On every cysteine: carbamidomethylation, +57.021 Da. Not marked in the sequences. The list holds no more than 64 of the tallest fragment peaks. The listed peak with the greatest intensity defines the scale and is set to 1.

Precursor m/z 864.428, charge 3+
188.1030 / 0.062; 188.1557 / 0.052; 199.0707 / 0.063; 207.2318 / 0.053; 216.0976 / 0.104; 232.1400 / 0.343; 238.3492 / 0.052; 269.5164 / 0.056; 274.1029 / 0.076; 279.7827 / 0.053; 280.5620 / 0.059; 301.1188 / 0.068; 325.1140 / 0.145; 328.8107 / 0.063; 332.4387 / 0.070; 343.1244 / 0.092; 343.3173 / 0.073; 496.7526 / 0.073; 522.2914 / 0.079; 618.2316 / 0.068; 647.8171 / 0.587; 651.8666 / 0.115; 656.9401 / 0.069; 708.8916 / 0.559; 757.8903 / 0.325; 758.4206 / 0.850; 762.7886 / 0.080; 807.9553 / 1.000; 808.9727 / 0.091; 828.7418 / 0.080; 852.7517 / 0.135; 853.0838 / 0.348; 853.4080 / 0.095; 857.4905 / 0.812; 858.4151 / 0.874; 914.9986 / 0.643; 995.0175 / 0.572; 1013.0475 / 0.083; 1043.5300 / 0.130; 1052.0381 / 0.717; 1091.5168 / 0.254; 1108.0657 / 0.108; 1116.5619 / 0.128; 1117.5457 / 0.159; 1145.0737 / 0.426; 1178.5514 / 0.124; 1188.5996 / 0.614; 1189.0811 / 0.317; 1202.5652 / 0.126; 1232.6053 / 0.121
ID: QSSGENCDVVVNTLGKRAPAFEGR
Probability: 99%
Chemical formula: C107H175N35O38S; Calculated mass: 2590.2558 Da; From protein: Polymeric immunoglobulin receptor (PIGR, P01833); Species: Homo sapiens; Precursor neutral mass: 2590.262 Da
Peaks accounted for: 807.9553 y15^2; 858.4151 parent-H2O^3; 758.4206 y14^2; 857.4905 y16^2; 1052.0381 y19^2; 914.9986 y17^2; 995.0175 y18^2; 708.8916 y13^2; 1145.0737 y21^2; 232.1400 y2; 1043.5300 y19-NH3^2; 1116.5619 y20^2; 651.8666 y12^2; 216.0976 b2; 343.1244 b4-NH3; 274.1029 int(SGE); 199.0707 b2-NH3; 188.1030 a2

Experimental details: Sample organism: Homo sapiens. The sample: material: urine; method: MStern blot, Q Exactive, 75 min gradient, DDA. The protein sample was treated with trypsin for digestion. The spectra were recorded with HCD fragmentation.